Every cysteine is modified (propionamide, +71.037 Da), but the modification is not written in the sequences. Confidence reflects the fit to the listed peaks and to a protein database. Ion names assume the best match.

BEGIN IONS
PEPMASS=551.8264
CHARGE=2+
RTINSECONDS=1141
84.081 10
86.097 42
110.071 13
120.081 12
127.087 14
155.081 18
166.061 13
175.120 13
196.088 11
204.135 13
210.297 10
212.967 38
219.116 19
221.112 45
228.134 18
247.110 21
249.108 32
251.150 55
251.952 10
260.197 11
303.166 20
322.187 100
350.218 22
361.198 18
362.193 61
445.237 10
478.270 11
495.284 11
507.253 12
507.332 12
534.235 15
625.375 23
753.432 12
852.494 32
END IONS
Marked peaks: [(625.375, "y5"), (753.432, "y6 +Q"), (852.494, "y7 +V"), (495.284, "y8++ +H"), (251.150, "b2 +LH"), (350.218, "b3 +V"), (478.270, "b4 +Q"), (84.081, "K-NH3 immonium"), (86.097, "L/I immonium"), (110.071, "H immonium")]
Possible peptides:
* LHVQPQRPK | 95%
Theoretical neutral mass: 1101.6407 Da
Precursor mass error: -2.2 ppm
Intensity explained: 30%
Backbone bonds with an ion: 4 of 8
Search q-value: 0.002
Taxon: Bos taurus
Measured neutral mass: 1101.638 Da
Stretches of unproven order: P5-K9

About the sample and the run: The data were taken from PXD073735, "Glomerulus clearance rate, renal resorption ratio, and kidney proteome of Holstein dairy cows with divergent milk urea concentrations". Taxonomy: Bos taurus. The sample: strain: German Holstein; material: kidney cortex and medulla; medium: total mixed ration, 15% crude protein. Digestion enzyme: trypsin. The experiment used Q Exactive HF as its mass spectrometer.